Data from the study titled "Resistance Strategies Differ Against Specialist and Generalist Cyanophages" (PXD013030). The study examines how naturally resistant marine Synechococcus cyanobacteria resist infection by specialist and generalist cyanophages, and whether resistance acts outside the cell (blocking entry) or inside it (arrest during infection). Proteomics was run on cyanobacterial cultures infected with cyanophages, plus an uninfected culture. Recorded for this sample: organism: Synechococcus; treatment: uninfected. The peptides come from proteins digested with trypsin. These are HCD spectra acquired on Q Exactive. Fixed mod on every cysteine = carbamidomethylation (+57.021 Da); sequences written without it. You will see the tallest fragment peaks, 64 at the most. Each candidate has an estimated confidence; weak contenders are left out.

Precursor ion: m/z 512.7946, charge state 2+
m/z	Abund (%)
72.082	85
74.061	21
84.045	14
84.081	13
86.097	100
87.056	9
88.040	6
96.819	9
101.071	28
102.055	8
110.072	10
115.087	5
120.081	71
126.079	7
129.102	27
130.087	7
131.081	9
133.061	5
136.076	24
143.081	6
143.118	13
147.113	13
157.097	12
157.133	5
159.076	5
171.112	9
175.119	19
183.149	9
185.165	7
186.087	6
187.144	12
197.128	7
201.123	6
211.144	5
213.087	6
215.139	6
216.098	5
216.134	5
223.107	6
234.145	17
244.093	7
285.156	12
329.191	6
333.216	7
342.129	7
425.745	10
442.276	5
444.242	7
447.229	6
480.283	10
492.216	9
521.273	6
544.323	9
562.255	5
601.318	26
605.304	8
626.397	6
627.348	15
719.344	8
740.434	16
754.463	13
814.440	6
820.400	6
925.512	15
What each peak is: 147.11 y1 +K; 234.15 y2 +S; 333.22 y3 +V; 480.28 y4 +F; 627.35 y5 +F; 740.43 y6 +L; 925.51 y8 +GQ; 157.10 b2 +VG; 285.16 b3 +Q; 130.09 y1-NH3; 216.13 y2-H2O; 425.75 y7-H2O^2+; 129.10 a2; 186.09 internal GQ; 72.08 imm(V); 84.05 imm(Q-NH3); 84.08 imm(K-NH3); 86.10 imm(L/I); 101.07 imm(Q); 120.08 imm(F)
Likeliest peptide: VGQLFFVSK 99%
Modifications: none; Monoisotopic mass: 1023.5753 Da; Precursor mass error: -0.7 ppm; Intensity explained: 56%; Precursor neutral mass: 1023.575 Da; Specificity: one end was not made by the enzyme